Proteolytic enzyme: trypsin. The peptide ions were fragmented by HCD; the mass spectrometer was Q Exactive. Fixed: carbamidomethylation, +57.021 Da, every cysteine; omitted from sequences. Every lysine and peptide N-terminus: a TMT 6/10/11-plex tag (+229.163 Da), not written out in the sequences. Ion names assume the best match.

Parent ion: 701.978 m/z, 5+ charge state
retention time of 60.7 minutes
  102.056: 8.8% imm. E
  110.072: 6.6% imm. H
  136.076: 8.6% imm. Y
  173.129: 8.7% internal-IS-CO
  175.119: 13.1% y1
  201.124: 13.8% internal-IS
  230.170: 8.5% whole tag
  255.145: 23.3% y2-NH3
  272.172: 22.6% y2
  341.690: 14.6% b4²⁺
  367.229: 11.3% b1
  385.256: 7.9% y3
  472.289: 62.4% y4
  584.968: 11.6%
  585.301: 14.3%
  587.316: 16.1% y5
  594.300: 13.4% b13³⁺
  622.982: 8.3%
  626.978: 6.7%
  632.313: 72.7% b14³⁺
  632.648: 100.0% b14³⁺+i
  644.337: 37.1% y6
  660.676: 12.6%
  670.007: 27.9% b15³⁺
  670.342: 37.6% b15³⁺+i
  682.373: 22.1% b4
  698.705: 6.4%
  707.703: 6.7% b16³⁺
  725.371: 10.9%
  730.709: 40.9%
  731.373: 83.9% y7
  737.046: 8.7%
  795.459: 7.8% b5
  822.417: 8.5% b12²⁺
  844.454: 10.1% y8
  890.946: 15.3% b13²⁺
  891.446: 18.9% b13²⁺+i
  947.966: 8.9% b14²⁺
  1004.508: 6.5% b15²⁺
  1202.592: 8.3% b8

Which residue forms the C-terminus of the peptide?
It is arginine (R).

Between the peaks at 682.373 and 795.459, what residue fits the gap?
The observed gap, 113.086, agrees with the residue mass of leucine or isoleucine (L/I), 113.084.

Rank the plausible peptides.
HISDLYEDLRDGHNLISLLEVLSGDSLPR - 99%

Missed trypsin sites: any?
Missed cleavage count: 1; located after R10.